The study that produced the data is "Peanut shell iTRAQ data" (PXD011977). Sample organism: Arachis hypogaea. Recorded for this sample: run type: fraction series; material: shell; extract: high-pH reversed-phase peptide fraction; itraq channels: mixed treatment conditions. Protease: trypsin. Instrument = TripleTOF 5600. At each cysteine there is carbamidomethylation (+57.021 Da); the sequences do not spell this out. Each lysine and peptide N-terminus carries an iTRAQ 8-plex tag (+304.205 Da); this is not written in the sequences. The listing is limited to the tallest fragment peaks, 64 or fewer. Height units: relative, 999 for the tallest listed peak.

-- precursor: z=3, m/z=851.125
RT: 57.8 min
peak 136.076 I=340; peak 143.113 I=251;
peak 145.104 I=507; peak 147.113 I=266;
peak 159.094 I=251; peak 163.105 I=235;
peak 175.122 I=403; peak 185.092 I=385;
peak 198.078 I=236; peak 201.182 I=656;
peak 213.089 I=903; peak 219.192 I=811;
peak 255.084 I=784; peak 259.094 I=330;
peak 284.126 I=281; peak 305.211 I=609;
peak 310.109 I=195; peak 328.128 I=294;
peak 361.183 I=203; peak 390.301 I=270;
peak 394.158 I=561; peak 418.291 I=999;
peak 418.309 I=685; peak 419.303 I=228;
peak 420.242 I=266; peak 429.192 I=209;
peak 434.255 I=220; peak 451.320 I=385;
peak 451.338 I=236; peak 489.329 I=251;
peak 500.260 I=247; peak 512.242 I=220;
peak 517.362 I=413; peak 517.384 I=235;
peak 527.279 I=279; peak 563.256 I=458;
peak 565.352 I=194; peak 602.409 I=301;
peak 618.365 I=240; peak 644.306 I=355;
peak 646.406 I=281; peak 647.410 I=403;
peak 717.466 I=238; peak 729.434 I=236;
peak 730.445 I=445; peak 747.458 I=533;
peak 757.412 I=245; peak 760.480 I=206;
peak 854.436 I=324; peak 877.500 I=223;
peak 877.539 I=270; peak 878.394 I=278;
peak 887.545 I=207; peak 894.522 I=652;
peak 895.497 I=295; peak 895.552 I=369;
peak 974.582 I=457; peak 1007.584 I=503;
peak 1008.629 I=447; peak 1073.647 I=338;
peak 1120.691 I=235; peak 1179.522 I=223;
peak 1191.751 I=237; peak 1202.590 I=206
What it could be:
1. LALTGVDVVSLDWTVDMAEGR [high, 99%]
Mods: only the fixed ones
Molecular formula: C105[13C]7H183N28[15N]O36S
Calculated mass: 2550.3306 Da
Intensity explained: 21%
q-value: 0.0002
Assigned peaks: 159.094 is imm. W, 305.211 is tag ion, 361.183 is y3, 390.301 is a1, 418.291 is b1, 489.329 is b2, 563.256 is y5, 602.409 is b3, 760.480 is b5, 878.394 is y8, 974.582 is b7, 1073.647 is b8, 1179.522 is y10